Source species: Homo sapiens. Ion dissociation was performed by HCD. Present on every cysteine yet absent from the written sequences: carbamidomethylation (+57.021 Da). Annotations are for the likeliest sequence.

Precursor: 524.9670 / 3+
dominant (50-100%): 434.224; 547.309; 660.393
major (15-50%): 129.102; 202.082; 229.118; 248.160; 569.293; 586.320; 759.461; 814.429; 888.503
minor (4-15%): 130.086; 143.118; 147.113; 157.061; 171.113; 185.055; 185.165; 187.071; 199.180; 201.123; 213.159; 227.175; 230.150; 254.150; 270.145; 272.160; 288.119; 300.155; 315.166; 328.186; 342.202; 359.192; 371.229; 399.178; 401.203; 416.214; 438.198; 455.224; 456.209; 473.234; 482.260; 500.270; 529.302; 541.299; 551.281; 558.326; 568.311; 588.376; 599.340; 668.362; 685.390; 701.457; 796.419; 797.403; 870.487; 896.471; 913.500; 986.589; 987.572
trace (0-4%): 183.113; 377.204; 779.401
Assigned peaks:
m/z 129.102: y1-H2O+
m/z 130.086: y1-NH3+
m/z 143.118: internal-GI-CO
m/z 147.113: y1+
m/z 171.113: internal-GI
m/z 185.055: b2-NH3+
m/z 185.165: internal-IV-CO
m/z 187.071: internal-GE
m/z 199.180: internal-IL-CO
m/z 201.123: internal-VE-CO
m/z 202.082: b2+
m/z 213.159: internal-IV
m/z 227.175: internal-IL
m/z 229.118: internal-VE
m/z 230.150: y2-H2O+
m/z 248.160: y2+
m/z 254.150: internal-ITG-H2O
m/z 272.160: internal-ITG
m/z 288.119: internal-GET
m/z 300.155: internal-LGE
m/z 315.166: b3+
m/z 328.186: internal-VEV
m/z 342.202: internal-IVE
m/z 359.192: y3-H2O+
m/z 371.229: y7-H2O++
m/z 377.204: y3+
m/z 401.203: internal-LGET
m/z 416.214: b4+
m/z 434.224: y4+
m/z 455.224: b5-H2O+
m/z 456.209: b5-NH3+
m/z 473.234: b5+
m/z 529.302: y5-H2O+
m/z 547.309: y5+
m/z 558.326: a6+
m/z 568.311: b6-H2O+
m/z 569.293: b6-NH3+
m/z 586.320: b6+
m/z 660.393: y6+
m/z 668.362: b7-NH3+
m/z 685.390: b7+
m/z 759.461: y7+
m/z 796.419: b8-H2O+
m/z 797.403: b8-NH3+
m/z 814.429: b8+
m/z 870.487: y8-H2O+
m/z 888.503: y8+
m/z 896.471: b9-NH3+
m/z 913.500: b9+
m/z 987.572: y9+
Proposed sequence: SNITGIVEVILGETK
Confidence: almost certain, 99%
Molecular formula: C69H121N17O24
Calculated mass: 1571.8770 Da
Precursor error: +1.4 ppm
Explained intensity: 92%
Bonds covered: 13 of 14
Source protein: Tribbles homolog 1 (TRIB1, Q96RU8)
Residues: 141-155